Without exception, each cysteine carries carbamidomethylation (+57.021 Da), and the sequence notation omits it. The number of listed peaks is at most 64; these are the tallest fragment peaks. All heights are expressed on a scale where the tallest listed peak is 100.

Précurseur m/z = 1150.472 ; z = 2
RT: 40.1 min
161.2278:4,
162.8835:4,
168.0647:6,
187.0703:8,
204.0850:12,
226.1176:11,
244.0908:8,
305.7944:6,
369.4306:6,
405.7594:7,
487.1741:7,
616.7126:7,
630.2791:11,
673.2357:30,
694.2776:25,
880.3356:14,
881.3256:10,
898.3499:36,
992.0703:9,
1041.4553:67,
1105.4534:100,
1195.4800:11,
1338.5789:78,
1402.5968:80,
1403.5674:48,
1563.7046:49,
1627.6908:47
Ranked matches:
- GEGEGQDPQPAEPQADERM[+15.9949]DQ: highly likely
Mods: oxidation on M19
Formula: C90H138N28O41S
Theoretical neutral mass: 2298.9295 Da
Explained intensity: 83%
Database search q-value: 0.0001
Order not fixed by the main ion series: G1-E2, E4-D7, P8-Q9, P10-E12, P13-Q14, A15-D16, E17-Q21
Annotated peaks: [(187.07, "b2"), (226.12, "internal PQ"), (244.09, "b3"), (630.28, "y5-CH4SO"), (673.24, "b7"), (694.28, "y5"), (880.34, "y7"), (881.33, "b9-NH3"), (898.35, "b9"), (1041.46, "y9-CH4SO"), (1105.45, "y9"), (1195.48, "b12"), (1338.58, "y12-CH4SO"), (1402.60, "y12"), (1403.57, "b14-NH3"), (1627.69, "y14")]

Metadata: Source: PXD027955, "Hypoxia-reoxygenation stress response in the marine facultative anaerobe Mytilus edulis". The sample comes from Mytilus edulis. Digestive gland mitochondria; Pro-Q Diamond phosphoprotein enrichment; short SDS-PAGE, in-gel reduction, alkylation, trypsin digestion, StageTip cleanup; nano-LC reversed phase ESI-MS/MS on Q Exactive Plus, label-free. Recorded for this sample: material: digestive gland mitochondria; extract: phosphoprotein enrichment; treatment: hypoxia-reoxygenation (10 min anoxia, 15 min reoxygenation). The protease used was trypsin.